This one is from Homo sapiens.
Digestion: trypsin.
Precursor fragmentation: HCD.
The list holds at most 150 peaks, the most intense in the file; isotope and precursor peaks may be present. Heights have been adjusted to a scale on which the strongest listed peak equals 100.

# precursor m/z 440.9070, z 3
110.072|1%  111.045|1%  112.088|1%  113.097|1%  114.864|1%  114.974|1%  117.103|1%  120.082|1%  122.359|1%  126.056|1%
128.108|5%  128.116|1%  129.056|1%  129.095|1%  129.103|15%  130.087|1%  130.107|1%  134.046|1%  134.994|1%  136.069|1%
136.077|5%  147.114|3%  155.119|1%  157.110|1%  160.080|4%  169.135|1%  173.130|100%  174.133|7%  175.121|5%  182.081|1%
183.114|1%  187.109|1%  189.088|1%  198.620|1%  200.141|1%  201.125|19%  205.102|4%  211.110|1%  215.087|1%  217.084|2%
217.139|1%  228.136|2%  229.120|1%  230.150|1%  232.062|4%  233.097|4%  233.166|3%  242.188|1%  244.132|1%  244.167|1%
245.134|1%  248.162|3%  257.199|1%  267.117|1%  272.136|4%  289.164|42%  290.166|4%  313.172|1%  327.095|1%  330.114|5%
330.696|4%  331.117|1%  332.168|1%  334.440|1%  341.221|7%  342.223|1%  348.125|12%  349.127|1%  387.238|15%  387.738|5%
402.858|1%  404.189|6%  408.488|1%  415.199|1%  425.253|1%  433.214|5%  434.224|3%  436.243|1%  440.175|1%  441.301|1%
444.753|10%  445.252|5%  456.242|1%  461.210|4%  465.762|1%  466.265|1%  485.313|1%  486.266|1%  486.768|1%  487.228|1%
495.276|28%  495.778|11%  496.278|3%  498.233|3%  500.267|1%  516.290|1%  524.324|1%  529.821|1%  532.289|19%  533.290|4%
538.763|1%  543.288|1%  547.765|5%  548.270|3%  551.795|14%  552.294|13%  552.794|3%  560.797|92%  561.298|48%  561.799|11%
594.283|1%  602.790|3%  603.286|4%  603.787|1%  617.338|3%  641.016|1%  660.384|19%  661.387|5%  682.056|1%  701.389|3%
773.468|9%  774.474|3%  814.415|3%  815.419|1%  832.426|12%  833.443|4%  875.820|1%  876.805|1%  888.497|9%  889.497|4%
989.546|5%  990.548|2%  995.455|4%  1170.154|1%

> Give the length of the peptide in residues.
11 residues in total.

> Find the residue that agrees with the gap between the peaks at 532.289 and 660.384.
Measured gap 128.095 versus residue mass 128.095: a match to lysine (K).

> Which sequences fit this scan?
SIMTDIKKDNR, 99%

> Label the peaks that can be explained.
173.130 -> a2, 560.797 -> y9++, 561.298 -> y9++ isotope, 289.164 -> y2, 495.276 -> y8++, 660.384 -> y5, 532.289 -> y4, 201.125 -> b2, 387.238 -> y6++, 551.795 -> y9-H2O++, 552.294 -> y9-H2O++ isotope, 348.125 -> internal MTD, 495.778 -> y8++ isotope, 561.799 -> y9++ 2nd isotope, 444.753 -> y7++, 888.497 -> y7, 773.468 -> y6, 174.133 -> a2 isotope, 404.189 -> y3, 661.387 -> y5 isotope, 989.546 -> y8, 330.114 -> internal MTD-H2O, 175.121 -> y1, 387.738 -> y6++ isotope, 433.214 -> b4, 445.252 -> y7++ isotope, 889.497 -> y7 isotope, 205.102 -> internal MT-CO, 330.696 -> y5++, 272.136 -> y2-NH3, 290.166 -> y2 isotope, 461.210 -> internal IMTD, 233.097 -> internal MT, 533.290 -> y4 isotope, 552.794 -> y9-H2O++ 2nd isotope, 617.338 -> y10++, 774.474 -> y6 isotope, 496.278 -> y8++ 2nd isotope, 217.084 -> internal TD, 990.548 -> y8 isotope, 215.087 -> internal MT-H2O, 183.114 -> b2-H2O, 349.127 -> internal MTD isotope, 331.117 -> internal MTD-H2O isotope, 486.768 -> y8-NH3++, 436.243 -> y7-NH3++, 189.088 -> internal TD-CO, 217.139 -> internal IM-CO, 332.168 -> b3, 486.266 -> y8-H2O++, 242.188 -> internal IK, 485.313 -> internal DIKK, 157.110 -> y1-H2O, 257.199 -> internal KK, 229.120 -> internal DI, 244.132 -> internal KD, 245.134 -> internal IM, 112.088 -> R-NH3 immonium

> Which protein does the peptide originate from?
Cytoplasmic dynein 2 heavy chain 1 (DYNC2H1, Q8NCM8), residues 1377 to 1387.

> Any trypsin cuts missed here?
The number of missed sites is 2: after K7 and K8.